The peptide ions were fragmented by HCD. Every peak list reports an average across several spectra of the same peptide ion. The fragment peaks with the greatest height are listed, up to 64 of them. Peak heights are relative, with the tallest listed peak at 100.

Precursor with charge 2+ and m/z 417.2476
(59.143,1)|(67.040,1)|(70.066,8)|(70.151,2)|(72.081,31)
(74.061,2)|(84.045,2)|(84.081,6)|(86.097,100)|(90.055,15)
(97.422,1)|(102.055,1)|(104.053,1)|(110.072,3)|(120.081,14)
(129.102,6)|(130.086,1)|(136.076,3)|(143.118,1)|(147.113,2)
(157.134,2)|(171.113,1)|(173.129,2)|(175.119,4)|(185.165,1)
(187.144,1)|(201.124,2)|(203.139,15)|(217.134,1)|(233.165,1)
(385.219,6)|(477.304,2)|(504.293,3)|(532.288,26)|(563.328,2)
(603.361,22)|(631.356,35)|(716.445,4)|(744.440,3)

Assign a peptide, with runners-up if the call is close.
1) RVEFVLA - 0.95

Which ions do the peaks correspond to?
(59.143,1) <?>|(67.040,1) <?>|(70.066,8) <?>|(70.151,2) <?>|(72.081,31) <imm(V)>
(74.061,2) <?>|(84.045,2) <imm(E-H2O)>|(84.081,6) <?>|(86.097,100) <imm(L/I)>|(90.055,15) <y1>
(97.422,1) <?>|(102.055,1) <imm(E)>|(104.053,1) <?>|(110.072,3) <?>|(120.081,14) <imm(F)>
(129.102,6) <?>|(130.086,1) <?>|(136.076,3) <?>|(143.118,1) <?>|(147.113,2) <?>
(157.134,2) <?>|(171.113,1) <?>|(173.129,2) <?>|(175.119,4) <?>|(185.165,1) <?>
(187.144,1) <?>|(201.124,2) <?>|(203.139,15) <y2>|(217.134,1) <?>|(233.165,1) <?>
(385.219,6) <b3>|(477.304,2) <?>|(504.293,3) <a4>|(532.288,26) <b4>|(563.328,2) <?>
(603.361,22) <a5>|(631.356,35) <b5>|(716.445,4) <a6>|(744.440,3) <b6>